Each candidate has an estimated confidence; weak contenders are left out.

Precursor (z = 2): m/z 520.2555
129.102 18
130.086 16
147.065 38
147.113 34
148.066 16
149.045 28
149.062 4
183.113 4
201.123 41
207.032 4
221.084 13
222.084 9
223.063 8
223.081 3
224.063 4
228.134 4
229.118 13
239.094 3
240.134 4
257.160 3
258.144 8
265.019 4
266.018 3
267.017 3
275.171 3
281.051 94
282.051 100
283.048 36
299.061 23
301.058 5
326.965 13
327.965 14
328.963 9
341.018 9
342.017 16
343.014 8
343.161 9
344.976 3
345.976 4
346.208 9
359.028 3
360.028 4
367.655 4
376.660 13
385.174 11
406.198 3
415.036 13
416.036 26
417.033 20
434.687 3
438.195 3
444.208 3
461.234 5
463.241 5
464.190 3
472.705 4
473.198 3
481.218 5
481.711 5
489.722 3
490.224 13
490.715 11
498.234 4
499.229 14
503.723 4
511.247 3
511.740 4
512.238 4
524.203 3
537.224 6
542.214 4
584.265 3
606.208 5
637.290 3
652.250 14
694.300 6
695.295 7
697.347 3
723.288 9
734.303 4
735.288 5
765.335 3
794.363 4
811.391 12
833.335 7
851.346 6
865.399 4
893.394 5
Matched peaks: y1-H2O+ 129.10; y1-NH3+ 130.09; y1+ 147.11; a2+ 201.12; b2+ 229.12; y2-H2O+ 257.16; y2-NH3+ 258.14; y2+ 275.17; b3+ 343.16; y3+ 346.21; y7++ 406.20; p-H2O++ 511.25; p-NH3++ 511.74; p-NH3++ isotope 512.24; y5+ 584.27; b6+ 694.30; y6+ 697.35; b7+ 765.34; y7-NH3+ 794.36; y7+ 811.39; a8+ 865.40; b8+ 893.39
Ranked matches:
#1 DLNLTDAQK with a sodium ion in place of a proton (+21.982 Da); the site is not settled 90%
Neutral mass: 1038.496 Da

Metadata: Sample origin: Escherichia coli. Digest: trypsin. Run on Orbitrap Astral.